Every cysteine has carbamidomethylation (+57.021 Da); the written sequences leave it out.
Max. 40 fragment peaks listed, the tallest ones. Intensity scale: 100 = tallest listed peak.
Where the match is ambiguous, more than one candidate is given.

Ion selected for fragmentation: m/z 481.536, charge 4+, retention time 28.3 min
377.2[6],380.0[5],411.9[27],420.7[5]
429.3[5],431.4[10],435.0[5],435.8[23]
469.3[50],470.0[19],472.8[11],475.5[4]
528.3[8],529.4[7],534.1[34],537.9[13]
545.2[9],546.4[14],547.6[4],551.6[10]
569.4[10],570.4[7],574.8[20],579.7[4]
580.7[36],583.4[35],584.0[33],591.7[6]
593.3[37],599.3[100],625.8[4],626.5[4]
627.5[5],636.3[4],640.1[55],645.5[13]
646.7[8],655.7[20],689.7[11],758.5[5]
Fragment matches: b7^2 (411.9) | b8^2 (469.3) | y5-H2O (528.3) | b9^2 (534.1) | b14^3 (545.2) | y5 (546.4) | y5 13C (547.6) | y10^2 or b5 (551.6) | y15^3 (580.7) | b10^2 (583.4) | b16^3 (593.3) | y6-H2O (627.5) | b11^2 (640.1) | y6 (645.5) | b12^2 (689.7) | y7 (758.5)
Candidates, best first: {"ALPIRRDDEVLVVRGSK": "99%"}
PTMs: none | Theoretical neutral mass: 1922.1061 Da | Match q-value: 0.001 | Observed mass: 1922.115 Da | Order taken from the database: A1-L2, P3-D7, V13-R14, G15-S16

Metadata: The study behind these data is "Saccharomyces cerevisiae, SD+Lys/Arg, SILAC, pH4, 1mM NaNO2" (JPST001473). organism=Saccharomyces cerevisiae. The sample: material: whole cells; medium: SD medium pH 4.0 with arginine and lysine; time: 1 h; extract: SDS-PAGE gel slice, trypsin digest; silac mix: light untreated control and heavy 1 mM NaNO2. Proteins were proteolysed with trypsin. The instrument in this experiment was LTQ Orbitrap; ions were fragmented by CID. Low-resolution MS/MS; allow 0.5 m/z on fragment masses.